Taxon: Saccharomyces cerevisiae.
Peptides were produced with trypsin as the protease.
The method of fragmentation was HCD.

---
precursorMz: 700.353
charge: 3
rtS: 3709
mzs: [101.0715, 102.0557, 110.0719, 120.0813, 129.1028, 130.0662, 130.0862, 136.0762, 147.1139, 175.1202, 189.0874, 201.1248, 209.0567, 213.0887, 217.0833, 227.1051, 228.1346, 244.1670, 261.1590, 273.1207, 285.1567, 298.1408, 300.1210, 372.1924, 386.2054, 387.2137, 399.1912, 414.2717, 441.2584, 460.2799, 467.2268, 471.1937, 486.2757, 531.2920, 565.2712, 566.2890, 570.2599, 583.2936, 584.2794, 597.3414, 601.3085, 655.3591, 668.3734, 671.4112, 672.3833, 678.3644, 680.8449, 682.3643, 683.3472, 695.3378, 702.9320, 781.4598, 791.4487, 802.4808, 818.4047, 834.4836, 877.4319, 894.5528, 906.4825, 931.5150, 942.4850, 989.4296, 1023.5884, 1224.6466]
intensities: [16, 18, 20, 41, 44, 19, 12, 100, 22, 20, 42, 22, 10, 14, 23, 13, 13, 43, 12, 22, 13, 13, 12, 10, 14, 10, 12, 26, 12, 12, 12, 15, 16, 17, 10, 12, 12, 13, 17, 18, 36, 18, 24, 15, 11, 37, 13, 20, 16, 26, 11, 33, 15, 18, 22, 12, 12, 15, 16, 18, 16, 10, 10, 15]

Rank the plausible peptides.
1. SEPDSVLM[Oxidation]NSEILAHAIEK (99%)

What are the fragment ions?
{"y1-H2O": 129.1028, "a2": 189.0874, "y7": 781.4598, "y6": 668.3734, "b2": 217.0833, "y1": 147.1139, "immonium H": 110.0719, "y2-NH3²⁺": 130.0662, "y5": 597.3414, "immonium E": 102.0557, "y8": 894.5528, "int(PDS)": 300.1210, "y4": 460.2799, "y1-NH3": 130.0862, "int(PDSV)": 399.1912, "b9": 989.4296, "y9": 1023.5884}

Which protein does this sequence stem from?
Isoleucine--tRNA ligase, mitochondrial (ISM1, P48526), residues 532 to 550.

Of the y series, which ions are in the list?
y1, y4, y5, y6, y7, y8 and y9.